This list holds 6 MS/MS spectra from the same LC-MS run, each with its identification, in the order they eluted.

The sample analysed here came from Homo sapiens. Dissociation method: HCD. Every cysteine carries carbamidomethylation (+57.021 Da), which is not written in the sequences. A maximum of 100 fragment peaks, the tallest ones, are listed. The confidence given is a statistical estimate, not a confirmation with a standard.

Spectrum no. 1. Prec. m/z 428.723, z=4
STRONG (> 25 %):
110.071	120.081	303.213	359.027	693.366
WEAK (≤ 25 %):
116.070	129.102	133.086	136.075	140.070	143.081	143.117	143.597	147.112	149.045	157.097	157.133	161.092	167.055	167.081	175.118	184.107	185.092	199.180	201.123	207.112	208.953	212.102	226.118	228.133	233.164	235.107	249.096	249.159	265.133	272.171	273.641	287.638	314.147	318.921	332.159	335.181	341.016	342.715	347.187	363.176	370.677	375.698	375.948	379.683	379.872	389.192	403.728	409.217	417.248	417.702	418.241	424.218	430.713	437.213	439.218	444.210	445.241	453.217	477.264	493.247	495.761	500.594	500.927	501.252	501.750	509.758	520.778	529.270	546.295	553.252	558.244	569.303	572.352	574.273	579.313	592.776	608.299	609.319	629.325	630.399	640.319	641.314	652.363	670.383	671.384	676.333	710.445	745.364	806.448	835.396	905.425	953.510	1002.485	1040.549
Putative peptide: (pyro)-QTPQHPSFLFQDKR
How sure: 90%
Formula: C78H114N22O22; Protein's organism: Homo sapiens
Marked peaks: {"imm. H": 110.071, "imm. F": 120.081, "y2-17^2+": 143.597, "y1": 175.118, "a2": 185.092, "y2": 303.213, "int PSF-18": 314.147, "int PSF": 332.159, "y5^2+": 347.187, "int PQH": 363.176, "y12^4+": 375.698, "y12^4+ M+1": 375.948, "y9^3+": 379.872, "y6^2+": 403.728, "y3": 418.241, "prec-18^4+": 424.218, "int PSFL": 445.241, "y7^2+": 477.264, "y12^3+": 500.594, "y12^3+ M+1": 500.927, "y8^2+": 520.778, "y4-17": 529.270, "y4": 546.295, "y9^2+": 569.303, "y10-17^2+": 629.325, "y5-17": 676.333, "y5": 693.366, "y6": 806.448, "y7": 953.510, "y8": 1040.549}

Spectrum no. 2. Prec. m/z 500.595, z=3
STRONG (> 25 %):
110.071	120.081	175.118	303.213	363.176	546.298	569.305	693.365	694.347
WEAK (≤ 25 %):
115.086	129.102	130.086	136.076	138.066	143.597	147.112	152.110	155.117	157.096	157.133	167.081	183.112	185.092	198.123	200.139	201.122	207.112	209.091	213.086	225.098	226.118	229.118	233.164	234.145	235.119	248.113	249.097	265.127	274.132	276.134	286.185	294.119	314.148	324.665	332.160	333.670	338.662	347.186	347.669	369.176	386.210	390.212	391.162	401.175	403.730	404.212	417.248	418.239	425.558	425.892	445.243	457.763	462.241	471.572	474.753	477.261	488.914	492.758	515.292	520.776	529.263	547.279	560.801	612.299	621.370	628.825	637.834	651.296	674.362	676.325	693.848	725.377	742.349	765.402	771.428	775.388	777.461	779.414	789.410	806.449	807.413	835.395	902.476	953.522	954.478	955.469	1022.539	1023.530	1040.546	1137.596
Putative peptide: PQHPSFLFQDKR
How sure: 99%
Formula: C69H102N20O18; Protein's organism: Homo sapiens
Marked peaks: {"imm. H": 110.071, "imm. F": 120.081, "y2-17^2+": 143.597, "y2^2+": 152.110, "int PS-28": 157.096, "int PS-18": 167.081, "y1": 175.118, "int PS": 185.092, "a2": 198.123, "b2-17": 209.091, "b2": 226.118, "int HP": 235.119, "b5-18^2+": 265.127, "b5^2+": 274.132, "int FQ": 276.134, "y2-17": 286.185, "y2": 303.213, "int PSF-18": 314.148, "int PSF": 332.160, "b6-18^2+": 338.662, "y5^2+": 347.186, "b6^2+": 347.669, "b3": 363.176, "int FQD": 391.162, "y6^2+": 403.730, "b7^2+": 404.212, "y3": 418.239, "y10^3+": 425.558, "y10^3+ M+1": 425.892, "int PSFL": 445.243, "y7^2+": 477.261, "y8^2+": 520.776, "y4": 546.298, "y9^2+": 569.305, "y10-18^2+": 628.825, "y10^2+": 637.834, "b6-18": 676.325, "y5": 693.365, "a7": 779.414, "b7-18": 789.410, "y6": 806.449, "b7": 807.413, "y7": 953.522, "b8": 954.478, "y8-18": 1022.539, "y8-17": 1023.530, "y8": 1040.546, "y9": 1137.596}

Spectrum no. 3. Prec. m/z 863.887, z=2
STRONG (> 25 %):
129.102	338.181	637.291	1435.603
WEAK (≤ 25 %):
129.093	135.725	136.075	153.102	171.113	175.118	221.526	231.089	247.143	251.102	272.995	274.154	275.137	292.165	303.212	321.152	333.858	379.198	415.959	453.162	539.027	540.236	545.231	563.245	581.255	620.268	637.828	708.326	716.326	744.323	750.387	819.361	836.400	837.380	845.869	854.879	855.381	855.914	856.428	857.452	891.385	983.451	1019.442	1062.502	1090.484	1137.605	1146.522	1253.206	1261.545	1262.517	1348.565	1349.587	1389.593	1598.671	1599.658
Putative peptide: KYSSDYFQAPSDYR
How sure: 99%
Formula: C78H107N19O26; Protein's organism: Homo sapiens
Marked peaks: {"imm. Y": 136.075, "y1": 175.118, "int YS": 251.102, "b2-18": 274.154, "b2-17": 275.137, "b2": 292.165, "y2-17": 321.152, "y2": 338.181, "b3": 379.198, "int YSSD": 453.162, "y4": 540.236, "b5-18": 563.245, "b5": 581.255, "y5-17": 620.268, "y5": 637.291, "y6": 708.326, "a6": 716.326, "b6": 744.323, "y7-17": 819.361, "y7": 836.400, "prec-18^2+": 854.879, "prec-17^2+": 855.381, "b7": 891.385, "y8": 983.451, "b8": 1019.442, "b9": 1090.484, "y9": 1146.522, "y10": 1261.545, "y11": 1348.565, "b12": 1389.593, "y12": 1435.603, "y13": 1598.671}

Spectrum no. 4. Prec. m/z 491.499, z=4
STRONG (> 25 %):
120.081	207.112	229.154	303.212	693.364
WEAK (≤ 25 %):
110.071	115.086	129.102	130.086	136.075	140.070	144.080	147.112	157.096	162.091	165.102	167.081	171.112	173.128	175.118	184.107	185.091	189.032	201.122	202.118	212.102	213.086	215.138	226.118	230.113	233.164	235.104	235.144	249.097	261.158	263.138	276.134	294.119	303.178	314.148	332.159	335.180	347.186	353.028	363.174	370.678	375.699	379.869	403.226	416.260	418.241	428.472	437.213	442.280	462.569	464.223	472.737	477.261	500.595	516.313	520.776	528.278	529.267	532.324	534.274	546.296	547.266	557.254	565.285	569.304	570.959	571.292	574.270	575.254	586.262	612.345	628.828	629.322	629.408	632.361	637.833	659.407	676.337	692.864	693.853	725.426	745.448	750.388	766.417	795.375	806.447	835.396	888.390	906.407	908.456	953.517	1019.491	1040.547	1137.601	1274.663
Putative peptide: SFQTPQHPSFLFQDKR
How sure: 99%
Formula: C90H131N25O25; Protein's organism: Homo sapiens
Marked peaks: {"imm. H": 110.071, "imm. F": 120.081, "int PS-28": 157.096, "int PS-18": 167.081, "y1": 175.118, "int PS": 185.091, "int QT-28": 202.118, "a2": 207.112, "int QT-18": 212.102, "int PQ": 226.118, "int QT": 230.113, "int FL-28": 233.164, "b2": 235.104, "int FL": 261.158, "int FQ": 276.134, "y2": 303.212, "int PSF-18": 314.148, "int PSF": 332.159, "y5^2+": 347.186, "int PQH": 363.174, "y9^3+": 379.869, "y3": 418.241, "int TPQH": 464.223, "y7^2+": 477.261, "y12^3+": 500.595, "y8^2+": 520.776, "y4-17": 529.267, "y13^3+": 534.274, "y4": 546.296, "y9^2+": 569.304, "y10-18^2+": 628.828, "y10-17^2+": 629.322, "y10^2+": 637.833, "y5-17": 676.337, "y11-18^2+": 692.864, "y5": 693.364, "y12^2+": 750.388, "y6": 806.447, "b8-17": 906.407, "y7": 953.517, "y8": 1040.547, "y9": 1137.601, "y10": 1274.663}

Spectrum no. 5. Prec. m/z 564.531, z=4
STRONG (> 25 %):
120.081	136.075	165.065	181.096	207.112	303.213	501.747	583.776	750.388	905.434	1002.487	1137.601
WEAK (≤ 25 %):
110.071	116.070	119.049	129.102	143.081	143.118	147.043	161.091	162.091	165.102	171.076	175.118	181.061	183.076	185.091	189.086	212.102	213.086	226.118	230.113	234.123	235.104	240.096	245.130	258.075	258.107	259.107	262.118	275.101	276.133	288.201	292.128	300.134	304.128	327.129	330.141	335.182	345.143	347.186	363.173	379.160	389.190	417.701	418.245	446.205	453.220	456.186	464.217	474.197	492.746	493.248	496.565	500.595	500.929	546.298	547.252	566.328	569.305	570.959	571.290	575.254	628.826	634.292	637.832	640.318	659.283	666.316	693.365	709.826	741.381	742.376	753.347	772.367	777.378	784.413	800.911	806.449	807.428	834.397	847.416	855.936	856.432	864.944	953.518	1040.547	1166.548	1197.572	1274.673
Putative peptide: YQSFQTPQHPSFLFQDKR at M+1
How sure: 90%
Formula: C104H148N28O29; Protein's organism: Homo sapiens
Marked peaks: {"imm. H": 110.071, "imm. F": 120.081, "imm. Y": 136.075, "y1": 175.118, "int PS": 185.091, "int QT-18": 212.102, "int PQ": 226.118, "int QT": 230.113, "b2-17": 275.101, "int FQ": 276.133, "b2": 292.128, "y2": 303.213, "y5^2+": 347.186, "int PQH": 363.173, "b3": 379.160, "y12^3+": 500.595, "y12^3+ M+1": 500.929, "y4": 546.298, "y9^2+": 569.305, "y10-18^2+": 628.826, "y10^2+": 637.832, "y5": 693.365, "y12-18^2+": 741.381, "y12^2+": 750.388, "b13-18^2+": 772.367, "y13^2+": 800.911, "y6": 806.449, "y14-18^2+": 855.936, "y14-17^2+": 856.432, "y14^2+": 864.944, "y7": 953.518, "y8": 1040.547, "y9": 1137.601}

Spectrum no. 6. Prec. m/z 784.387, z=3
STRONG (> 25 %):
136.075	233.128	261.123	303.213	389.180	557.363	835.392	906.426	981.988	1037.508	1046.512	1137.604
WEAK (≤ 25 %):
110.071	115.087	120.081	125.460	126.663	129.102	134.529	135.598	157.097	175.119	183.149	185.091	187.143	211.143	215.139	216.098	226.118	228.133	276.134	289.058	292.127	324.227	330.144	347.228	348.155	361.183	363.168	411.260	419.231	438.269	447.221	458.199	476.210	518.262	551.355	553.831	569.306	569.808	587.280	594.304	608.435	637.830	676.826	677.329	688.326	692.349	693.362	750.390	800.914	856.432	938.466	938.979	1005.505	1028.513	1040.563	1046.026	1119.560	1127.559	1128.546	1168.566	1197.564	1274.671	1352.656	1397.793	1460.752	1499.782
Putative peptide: PYQSFQTPQHPSFLFQDKR
How sure: 99%
Formula: C109H155N29O30; Protein's organism: Homo sapiens
Marked peaks: {"imm. H": 110.071, "imm. F": 120.081, "imm. Y": 136.075, "int PS-28": 157.097, "y1": 175.119, "int PS": 185.091, "int QS": 216.098, "int PQ": 226.118, "a2": 233.128, "b2": 261.123, "int FQ": 276.134, "int YQ": 292.127, "y2": 303.213, "a3": 361.183, "int QSF": 363.168, "b3": 389.180, "b4-18": 458.199, "b4": 476.210, "y9^2+": 569.306, "y9^2+ M+1": 569.808, "y10^2+": 637.830, "y5": 693.362, "y12^2+": 750.390, "y13^2+": 800.914, "y14-17^2+": 856.432, "y15^2+": 938.466, "y16^2+": 981.988, "y17-17^2+": 1037.508, "y8": 1040.563, "y17^2+": 1046.026, "y18^2+": 1127.559, "y9": 1137.604, "y10": 1274.671, "y12": 1499.782}